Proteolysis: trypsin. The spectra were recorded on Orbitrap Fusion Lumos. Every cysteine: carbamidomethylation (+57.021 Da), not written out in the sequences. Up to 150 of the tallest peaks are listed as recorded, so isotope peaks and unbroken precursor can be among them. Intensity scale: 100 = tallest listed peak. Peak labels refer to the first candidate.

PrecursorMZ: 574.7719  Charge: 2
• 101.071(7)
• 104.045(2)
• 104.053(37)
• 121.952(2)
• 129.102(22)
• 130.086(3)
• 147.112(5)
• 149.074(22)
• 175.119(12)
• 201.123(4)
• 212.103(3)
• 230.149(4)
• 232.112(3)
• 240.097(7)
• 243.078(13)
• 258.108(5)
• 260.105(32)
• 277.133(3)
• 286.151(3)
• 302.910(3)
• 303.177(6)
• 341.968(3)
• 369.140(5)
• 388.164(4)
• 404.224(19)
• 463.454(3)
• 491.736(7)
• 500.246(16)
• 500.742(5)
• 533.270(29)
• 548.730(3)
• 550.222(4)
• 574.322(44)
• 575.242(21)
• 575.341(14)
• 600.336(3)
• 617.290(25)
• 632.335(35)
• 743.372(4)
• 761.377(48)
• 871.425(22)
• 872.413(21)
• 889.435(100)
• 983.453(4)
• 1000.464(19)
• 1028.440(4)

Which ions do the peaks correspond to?
y1 (175.119), y2 (303.177), y3 (404.224), y4 (533.270), y5 (632.335), y6 (761.377), y7 (889.435), b2 (260.105), b3 (388.164), y2-NH3 (286.151), y6-H2O (743.372), y7-H2O (871.425), y7-NH3 (872.413), y8-NH3 (1000.464), y8-H2O++ (500.246), y8-NH3++ (500.742), b2-NH3 (243.078), a2 (232.112), internal-QE-H2O (240.097), internal-QE (258.108), Imm-Q (101.071), Imm-M (104.053)

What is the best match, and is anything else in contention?
MQQEVETQR
P(correct): 0.99

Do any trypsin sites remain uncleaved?
No site was missed.

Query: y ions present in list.
y1, y2, y3, y4, y5, y6 and y7.

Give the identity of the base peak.
It is y7 at m/z 889.435: the last 7 residues (QEVETQR), charge 1+.

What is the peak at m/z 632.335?
The peak at m/z 632.335 belongs to y5, i.e. the last 5 residues (VETQR), charge 1+.